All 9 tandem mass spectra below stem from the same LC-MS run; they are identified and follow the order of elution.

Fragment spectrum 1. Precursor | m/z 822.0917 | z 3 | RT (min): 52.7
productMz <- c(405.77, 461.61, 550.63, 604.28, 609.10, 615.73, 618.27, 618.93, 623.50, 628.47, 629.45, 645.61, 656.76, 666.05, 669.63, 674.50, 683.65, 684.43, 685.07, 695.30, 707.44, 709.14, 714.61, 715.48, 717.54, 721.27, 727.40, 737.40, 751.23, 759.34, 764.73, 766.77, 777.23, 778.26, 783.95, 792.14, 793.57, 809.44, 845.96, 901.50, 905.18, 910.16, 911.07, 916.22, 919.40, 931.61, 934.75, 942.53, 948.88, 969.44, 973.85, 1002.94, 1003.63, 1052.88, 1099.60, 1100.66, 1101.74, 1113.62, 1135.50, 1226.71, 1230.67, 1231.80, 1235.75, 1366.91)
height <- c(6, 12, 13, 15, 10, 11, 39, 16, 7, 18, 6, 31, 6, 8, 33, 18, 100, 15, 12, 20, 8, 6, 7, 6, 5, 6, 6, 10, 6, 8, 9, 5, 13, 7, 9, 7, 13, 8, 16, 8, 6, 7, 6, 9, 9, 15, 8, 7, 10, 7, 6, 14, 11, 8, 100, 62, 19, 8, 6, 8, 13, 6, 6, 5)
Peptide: ALEKREEAIGHMPAESSPGVSIR
P(correct): 90%
Bond coverage: 6 of 22
Taxon: Haloferax volcanii
Fragment annotation:
  550.63 y_11 2+
  609.10 b_11-H2O 2+
  615.73 y_12 2+
  618.27 b_11 2+
  628.47 y_6
  629.45 y_6 iso1
  645.61 b_18 3+
  674.50 b_12-H2O 2+
  683.65 b_12 2+
  727.40 b_6
  910.16 b_17-H2O 2+
  919.40 b_17 2+
  931.61 y_9
  1099.60 y_11
  1100.66 y_11 iso1
  1230.67 y_12
  1231.80 y_12 iso1

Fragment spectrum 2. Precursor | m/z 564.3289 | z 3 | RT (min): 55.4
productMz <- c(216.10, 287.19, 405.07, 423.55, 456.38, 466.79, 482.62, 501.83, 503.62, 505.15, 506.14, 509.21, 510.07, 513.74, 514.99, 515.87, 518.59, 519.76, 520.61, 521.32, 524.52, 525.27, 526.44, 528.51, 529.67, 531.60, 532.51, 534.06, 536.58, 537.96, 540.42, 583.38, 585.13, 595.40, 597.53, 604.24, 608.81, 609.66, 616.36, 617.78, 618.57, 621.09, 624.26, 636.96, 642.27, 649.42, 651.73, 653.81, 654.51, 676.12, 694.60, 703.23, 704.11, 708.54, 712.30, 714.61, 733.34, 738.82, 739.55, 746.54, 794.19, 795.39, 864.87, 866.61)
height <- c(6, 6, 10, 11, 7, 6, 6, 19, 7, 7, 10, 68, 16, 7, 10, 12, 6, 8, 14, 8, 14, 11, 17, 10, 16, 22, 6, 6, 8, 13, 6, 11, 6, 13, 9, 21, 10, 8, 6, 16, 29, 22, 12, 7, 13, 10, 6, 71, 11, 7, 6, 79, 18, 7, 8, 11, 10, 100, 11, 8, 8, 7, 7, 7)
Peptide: NTAVVQNHLLQGLKR
P(correct): 99%
Bond coverage: 5 of 14
Taxon: Haloferax volcanii
Fragment annotation:
  216.10 b_2
  287.19 b_3
  456.38 y_4-NH3
  583.38 y_5-H2O
  604.24 y_10 2+
  653.81 y_11 2+
  703.23 y_12 2+
  714.61 y_6
  738.82 y_13 2+

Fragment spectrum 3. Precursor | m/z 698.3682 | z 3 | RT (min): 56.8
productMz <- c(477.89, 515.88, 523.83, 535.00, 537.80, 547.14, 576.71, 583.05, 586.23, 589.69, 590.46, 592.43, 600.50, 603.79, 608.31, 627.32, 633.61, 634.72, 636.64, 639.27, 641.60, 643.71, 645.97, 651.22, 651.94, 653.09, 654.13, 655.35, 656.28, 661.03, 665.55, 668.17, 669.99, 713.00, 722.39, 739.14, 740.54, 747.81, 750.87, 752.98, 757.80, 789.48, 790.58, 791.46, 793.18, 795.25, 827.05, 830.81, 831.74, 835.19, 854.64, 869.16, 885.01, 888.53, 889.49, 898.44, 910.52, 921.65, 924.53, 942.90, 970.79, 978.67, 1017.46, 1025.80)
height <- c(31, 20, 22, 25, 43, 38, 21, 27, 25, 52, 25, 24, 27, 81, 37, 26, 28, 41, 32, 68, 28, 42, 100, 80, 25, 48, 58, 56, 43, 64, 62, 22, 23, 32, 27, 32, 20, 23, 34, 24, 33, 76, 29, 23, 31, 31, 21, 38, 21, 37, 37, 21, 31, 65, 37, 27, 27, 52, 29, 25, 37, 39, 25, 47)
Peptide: HNAERLGVTNLVVSNQDAR
P(correct): 90%
Bond coverage: 6 of 18
Fragment annotation:
  547.14 b_10 2+
  608.31 b_5
  653.09 b_12 2+ or y_18 3+
  789.48 y_7
  790.58 y_7 iso1
  888.53 y_8
  889.49 y_8 iso1
  921.65 y_17 2+
  924.53 b_17 2+
  978.67 y_18 2+ or b_9

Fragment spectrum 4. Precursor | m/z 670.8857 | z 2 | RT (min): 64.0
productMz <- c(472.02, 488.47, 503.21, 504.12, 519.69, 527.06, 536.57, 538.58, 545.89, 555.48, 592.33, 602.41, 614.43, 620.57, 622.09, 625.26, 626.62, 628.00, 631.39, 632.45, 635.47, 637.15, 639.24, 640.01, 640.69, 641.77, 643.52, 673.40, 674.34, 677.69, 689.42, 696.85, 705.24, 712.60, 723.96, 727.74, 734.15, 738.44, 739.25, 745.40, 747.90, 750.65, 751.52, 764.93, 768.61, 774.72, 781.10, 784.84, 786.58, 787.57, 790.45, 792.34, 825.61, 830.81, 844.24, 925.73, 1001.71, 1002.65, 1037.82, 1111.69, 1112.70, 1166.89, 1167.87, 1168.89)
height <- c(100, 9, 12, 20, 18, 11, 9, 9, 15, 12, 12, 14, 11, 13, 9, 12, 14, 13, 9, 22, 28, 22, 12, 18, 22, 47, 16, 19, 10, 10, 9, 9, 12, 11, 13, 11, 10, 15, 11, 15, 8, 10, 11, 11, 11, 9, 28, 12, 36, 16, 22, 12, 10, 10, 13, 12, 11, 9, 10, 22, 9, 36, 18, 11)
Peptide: IVADRLANALER
P(correct): 99%
Bond coverage: 7 of 11
Taxon: Haloferax volcanii
Fragment annotation:
  472.02 y_8 2+
  488.47 y_4
  555.48 b_5
  602.41 y_5
  673.40 y_6
  674.34 y_6 iso1
  786.58 y_7
  787.57 y_7 iso1
  1037.82 b_10
  1166.89 b_11
  1167.87 b_11 iso1

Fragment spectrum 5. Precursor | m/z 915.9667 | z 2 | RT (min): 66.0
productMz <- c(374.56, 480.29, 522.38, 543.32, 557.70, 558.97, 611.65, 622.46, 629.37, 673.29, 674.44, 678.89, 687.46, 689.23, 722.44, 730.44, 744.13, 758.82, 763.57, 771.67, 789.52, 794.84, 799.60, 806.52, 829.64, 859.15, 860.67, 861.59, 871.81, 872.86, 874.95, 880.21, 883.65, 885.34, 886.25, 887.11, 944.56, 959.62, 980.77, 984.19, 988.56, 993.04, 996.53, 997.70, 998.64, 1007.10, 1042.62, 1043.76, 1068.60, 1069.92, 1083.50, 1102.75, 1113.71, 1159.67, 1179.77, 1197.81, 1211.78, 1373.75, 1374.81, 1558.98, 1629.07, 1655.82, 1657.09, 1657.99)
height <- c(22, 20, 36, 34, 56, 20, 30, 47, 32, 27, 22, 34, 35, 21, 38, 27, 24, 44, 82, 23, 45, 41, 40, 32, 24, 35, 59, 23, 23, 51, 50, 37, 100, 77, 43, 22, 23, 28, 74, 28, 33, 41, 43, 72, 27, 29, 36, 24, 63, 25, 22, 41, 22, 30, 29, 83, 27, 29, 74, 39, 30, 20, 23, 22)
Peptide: GGVTYREAHAAMELVAR
P(correct): 99%
Bond coverage: 10 of 16
Taxon: Haloferax volcanii
Fragment annotation:
  687.46 b_13 2+
  744.13 b_14 2+
  763.57 b_7
  771.67 y_7-H2O
  789.52 y_7
  859.15 y_15 2+
  860.67 y_8
  861.59 y_8 iso1
  997.70 y_9
  998.64 y_9 iso1
  1042.62 b_10
  1043.76 b_10 iso1
  1068.60 y_10
  1113.71 b_11
  1179.77 y_11-H2O
  1197.81 y_11
  1373.75 b_13
  1657.09 b_16
  1657.99 b_16 iso1

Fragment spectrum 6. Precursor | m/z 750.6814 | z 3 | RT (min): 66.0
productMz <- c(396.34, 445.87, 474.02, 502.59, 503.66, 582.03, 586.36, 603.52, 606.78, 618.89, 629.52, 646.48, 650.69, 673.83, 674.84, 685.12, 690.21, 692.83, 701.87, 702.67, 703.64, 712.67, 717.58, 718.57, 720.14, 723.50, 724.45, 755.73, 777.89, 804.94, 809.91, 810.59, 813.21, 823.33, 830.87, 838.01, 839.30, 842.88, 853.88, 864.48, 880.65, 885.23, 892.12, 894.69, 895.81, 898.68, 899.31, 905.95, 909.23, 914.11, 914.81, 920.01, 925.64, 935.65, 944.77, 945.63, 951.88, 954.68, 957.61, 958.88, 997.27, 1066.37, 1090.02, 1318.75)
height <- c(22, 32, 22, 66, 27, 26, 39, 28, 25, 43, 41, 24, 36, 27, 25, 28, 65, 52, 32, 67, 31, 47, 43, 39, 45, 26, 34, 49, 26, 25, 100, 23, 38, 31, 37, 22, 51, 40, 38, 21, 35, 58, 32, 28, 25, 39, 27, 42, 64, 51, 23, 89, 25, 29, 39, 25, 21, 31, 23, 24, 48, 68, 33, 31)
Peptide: HSDRPVVVLPAGADDDGDAGGET
P(correct): 90%
Bond coverage: 9 of 22
Fragment annotation:
  396.34 b_7 2+
  445.87 b_8 2+
  502.59 b_9 2+
  586.36 b_11 2+
  650.69 b_13 2+
  823.33 b_16 2+
  909.23 b_18 2+
  935.65 b_19-H2O 2+
  944.77 b_19 2+
  1066.37 b_22 2+

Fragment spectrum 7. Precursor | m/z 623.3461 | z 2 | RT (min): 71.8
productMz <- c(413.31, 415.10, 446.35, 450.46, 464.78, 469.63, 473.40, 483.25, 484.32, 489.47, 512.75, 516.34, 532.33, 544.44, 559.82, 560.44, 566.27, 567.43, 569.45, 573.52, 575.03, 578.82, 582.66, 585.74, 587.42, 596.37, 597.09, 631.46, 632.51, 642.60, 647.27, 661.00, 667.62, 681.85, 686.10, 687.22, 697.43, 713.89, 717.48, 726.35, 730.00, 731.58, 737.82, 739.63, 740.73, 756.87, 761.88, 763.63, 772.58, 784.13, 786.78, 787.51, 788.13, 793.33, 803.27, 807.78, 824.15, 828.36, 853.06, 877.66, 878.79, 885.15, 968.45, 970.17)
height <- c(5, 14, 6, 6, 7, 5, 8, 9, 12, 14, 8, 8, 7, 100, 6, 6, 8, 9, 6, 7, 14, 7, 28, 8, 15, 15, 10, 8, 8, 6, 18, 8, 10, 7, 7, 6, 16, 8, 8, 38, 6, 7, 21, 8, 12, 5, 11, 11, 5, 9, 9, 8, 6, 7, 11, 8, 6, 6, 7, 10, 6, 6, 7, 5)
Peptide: GTPIM(ox)VAAQTLK
P(correct): 98%
Bond coverage: 6 of 11
Taxon: Haloferax volcanii
Fragment annotation:
  489.47 y_4
  516.34 b_5
  544.44 y_10 2+
  560.44 y_5
  631.46 y_6
  739.63 b_8-H2O
  877.66 y_8
  878.79 y_8 iso1

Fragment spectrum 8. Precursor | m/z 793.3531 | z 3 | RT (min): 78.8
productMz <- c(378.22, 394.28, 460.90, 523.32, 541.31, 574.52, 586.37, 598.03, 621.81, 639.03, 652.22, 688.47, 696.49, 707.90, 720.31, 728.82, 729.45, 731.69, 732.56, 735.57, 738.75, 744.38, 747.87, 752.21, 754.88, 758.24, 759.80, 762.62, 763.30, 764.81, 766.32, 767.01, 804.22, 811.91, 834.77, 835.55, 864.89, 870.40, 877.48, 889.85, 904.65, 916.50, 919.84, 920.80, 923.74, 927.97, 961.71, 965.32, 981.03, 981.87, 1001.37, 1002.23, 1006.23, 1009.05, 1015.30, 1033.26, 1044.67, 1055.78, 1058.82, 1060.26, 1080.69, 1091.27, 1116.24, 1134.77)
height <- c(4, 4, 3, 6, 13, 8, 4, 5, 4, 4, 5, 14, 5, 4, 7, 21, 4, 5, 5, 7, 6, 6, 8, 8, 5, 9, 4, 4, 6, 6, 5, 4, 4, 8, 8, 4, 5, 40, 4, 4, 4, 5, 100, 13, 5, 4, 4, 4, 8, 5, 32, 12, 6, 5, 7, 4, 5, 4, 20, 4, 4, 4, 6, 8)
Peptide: TVEGEHVGERVFDPDAVYDDE
P(correct): 90%
Bond coverage: 7 of 20
Taxon: Haloferax volcanii
Fragment annotation:
  378.22 y_3
  541.31 y_4
  728.82 b_13 2+
  752.21 b_7
  834.77 b_15 2+
  870.40 b_16 2+
  919.84 b_17 2+
  1001.37 b_18 2+
  1058.82 b_19 2+

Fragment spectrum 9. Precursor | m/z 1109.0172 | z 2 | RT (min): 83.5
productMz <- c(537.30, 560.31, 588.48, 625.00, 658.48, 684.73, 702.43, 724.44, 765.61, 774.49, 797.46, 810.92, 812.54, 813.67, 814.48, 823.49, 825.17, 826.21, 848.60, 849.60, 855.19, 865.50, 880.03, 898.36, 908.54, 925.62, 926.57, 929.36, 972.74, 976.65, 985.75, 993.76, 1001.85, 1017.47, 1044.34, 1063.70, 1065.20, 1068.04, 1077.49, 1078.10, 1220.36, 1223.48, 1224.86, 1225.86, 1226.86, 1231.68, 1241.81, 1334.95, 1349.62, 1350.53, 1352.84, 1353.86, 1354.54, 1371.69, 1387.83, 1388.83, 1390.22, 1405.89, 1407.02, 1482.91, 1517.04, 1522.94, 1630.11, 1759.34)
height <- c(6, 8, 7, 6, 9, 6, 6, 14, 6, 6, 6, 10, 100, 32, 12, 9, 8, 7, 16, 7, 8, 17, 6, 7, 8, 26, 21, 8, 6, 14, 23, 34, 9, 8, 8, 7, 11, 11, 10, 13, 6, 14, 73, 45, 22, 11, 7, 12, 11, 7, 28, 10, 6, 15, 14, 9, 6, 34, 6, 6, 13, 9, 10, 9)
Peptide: PVDFENYQPSDLPGPNTNGR
P(correct): 90%
Bond coverage: 8 of 19
Fragment annotation:
  588.48 b_5
  658.48 y_6
  702.43 b_6
  812.54 y_8
  813.67 y_8 iso1
  848.60 b_7-NH3
  849.60 b_7-NH3 iso1
  865.50 b_7
  880.03 y_16 2+
  908.54 y_9-NH3
  925.62 y_9
  976.65 b_8-NH3
  993.76 b_8
  1224.86 y_12
  1225.86 y_12 iso1
  1352.84 y_13
  1353.86 y_13 iso1
  1387.83 b_12-H2O
  1388.83 b_12-H2O iso1
  1405.89 b_12
  1407.02 b_12 iso1
  1630.11 y_15

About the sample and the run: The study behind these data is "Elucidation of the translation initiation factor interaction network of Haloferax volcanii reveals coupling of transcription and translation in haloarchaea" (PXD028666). In terms of species, the sample is from Haloferax volcanii. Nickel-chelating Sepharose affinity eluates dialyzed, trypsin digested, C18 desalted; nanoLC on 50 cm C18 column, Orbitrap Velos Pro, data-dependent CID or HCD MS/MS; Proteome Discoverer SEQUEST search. Digested with trypsin. Spectra were acquired by CID fragmentation; the instrument was LTQ Orbitrap Velos. Fragments were measured at unit resolution, so match them within 0.5 m/z.